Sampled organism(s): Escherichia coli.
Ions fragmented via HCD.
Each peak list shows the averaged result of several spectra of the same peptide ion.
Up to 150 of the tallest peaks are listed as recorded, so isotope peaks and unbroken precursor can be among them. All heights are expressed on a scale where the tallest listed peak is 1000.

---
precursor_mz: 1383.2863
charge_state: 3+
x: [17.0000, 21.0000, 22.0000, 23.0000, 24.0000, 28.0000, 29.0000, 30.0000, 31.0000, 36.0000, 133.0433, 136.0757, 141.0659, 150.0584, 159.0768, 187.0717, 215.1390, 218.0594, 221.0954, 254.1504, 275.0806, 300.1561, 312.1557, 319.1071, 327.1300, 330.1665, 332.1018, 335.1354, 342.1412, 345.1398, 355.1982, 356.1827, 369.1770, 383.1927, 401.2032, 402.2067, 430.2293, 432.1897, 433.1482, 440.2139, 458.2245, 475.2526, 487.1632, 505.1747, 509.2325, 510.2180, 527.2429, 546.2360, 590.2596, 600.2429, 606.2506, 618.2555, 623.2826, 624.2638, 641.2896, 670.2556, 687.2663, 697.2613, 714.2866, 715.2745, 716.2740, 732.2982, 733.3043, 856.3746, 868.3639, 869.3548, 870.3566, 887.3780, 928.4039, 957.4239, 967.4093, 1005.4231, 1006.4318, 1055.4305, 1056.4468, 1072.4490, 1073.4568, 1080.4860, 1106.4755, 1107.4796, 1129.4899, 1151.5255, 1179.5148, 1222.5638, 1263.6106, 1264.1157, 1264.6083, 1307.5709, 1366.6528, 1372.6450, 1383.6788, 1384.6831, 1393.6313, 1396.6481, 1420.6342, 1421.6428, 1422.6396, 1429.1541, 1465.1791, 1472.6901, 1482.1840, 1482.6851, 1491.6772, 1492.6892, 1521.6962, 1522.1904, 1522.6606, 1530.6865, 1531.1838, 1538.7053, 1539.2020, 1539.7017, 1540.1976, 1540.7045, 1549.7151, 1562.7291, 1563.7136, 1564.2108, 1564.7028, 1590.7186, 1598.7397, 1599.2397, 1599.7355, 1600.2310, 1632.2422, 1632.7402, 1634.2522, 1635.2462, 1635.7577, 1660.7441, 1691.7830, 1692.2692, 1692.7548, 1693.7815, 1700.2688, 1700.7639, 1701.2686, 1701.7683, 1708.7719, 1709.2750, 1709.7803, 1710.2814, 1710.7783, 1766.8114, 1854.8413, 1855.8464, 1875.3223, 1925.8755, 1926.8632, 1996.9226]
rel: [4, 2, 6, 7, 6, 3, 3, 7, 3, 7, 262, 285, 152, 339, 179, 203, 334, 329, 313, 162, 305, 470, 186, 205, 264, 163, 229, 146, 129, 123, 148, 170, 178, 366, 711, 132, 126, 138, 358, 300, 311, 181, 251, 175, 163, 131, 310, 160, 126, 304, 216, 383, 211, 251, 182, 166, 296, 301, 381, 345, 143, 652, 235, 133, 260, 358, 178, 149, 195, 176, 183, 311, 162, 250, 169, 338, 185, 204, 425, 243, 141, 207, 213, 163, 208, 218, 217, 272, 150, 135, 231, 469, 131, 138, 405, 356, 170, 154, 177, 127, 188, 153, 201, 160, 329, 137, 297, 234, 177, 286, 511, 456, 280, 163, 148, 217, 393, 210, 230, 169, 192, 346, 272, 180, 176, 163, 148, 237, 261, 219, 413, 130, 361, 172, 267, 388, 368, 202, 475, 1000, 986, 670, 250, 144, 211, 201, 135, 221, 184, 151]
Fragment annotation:
- 150.0584: y1
- 221.0954: y2
- 868.3639: y8
- 1005.4231: y9
- 1106.4755: y10
- 1420.6342: y13
- 1691.7830: y16
- 1854.8413: y17
- 1925.8755: y18
- 1996.9226: y19
- 1538.7053: y29++
- 1708.7719: y32++
- 187.0717: b2
- 300.1561: b3
- 401.2032: b4
- 458.2245: b5
- 618.2555: b6
- 732.2982: b7
- 1072.4490: b10
- 1700.2688: y32-NH3++
- 383.1927: b4-H2O
- 440.2139: b5-H2O
- 600.2429: b6-H2O
- 714.2866: b7-H2O
- 715.2745: b7-NH3
- 869.3548: b9-NH3
- 1055.4305: b10-NH3
- 1563.7136: b30-NH3++
- 1632.2422: b31-NH3++
- 159.0768: a2
- 430.2293: a5
- 590.2596: a6
- 215.1390: internal LT
- 218.0594: internal GC(+57.02)
- 275.0806: internal C(+57.02)N
- 312.1557: internal DLT-H2O
- 319.1071: internal TGC(+57.02)
- 330.1665: internal DLT
- 332.1018: internal GC(+57.02)N
- 335.1354: internal GNY
- 432.1897: internal LTGC(+57.02)
- 433.1482: internal TGC(+57.02)N
- 687.2663: internal PGWGC(+57.02)E
- 133.0433: imm(C(cam))
- 136.0757: imm(Y)
- 402.2067: b4 isotope
- 716.2740: b7-NH3 isotope
- 733.3043: b7 isotope
- 870.3566: b9-NH3 isotope
- 1006.4318: y9 isotope
- 1056.4468: b10-NH3 isotope
- 1073.4568: b10 isotope
- 1107.4796: y10 isotope
- 1421.6428: y13 isotope
- 1422.6396: y13 2nd isotope
- 1539.2020: y29++ isotope
- 1539.7017: y29++ 2nd isotope
- 1540.1976: y29++ 3rd isotope
- 1564.2108: b30-NH3++ isotope
- 1564.7028: b30-NH3++ 2nd isotope
- 1632.7402: b31-NH3++ isotope
- 1700.7639: y32-NH3++ isotope
- 1701.2686: y32-NH3++ 2nd isotope
- 1701.7683: y32-NH3++ 3rd isotope
- 1709.2750: y32++ isotope
- 1709.7803: y32++ 2nd isotope
- 1710.2814: y32++ 3rd isotope
- 1855.8464: y17 isotope
- 1926.8632: y18 isotope
Proposed peptide: ADLTGC(+57.02)NPGWGC(+57.02)EGAINHQLAAYGLTNTVTHNQGNYAAM [99%]
Modified residues: carbamidomethylation on C6 and carbamidomethylation on C12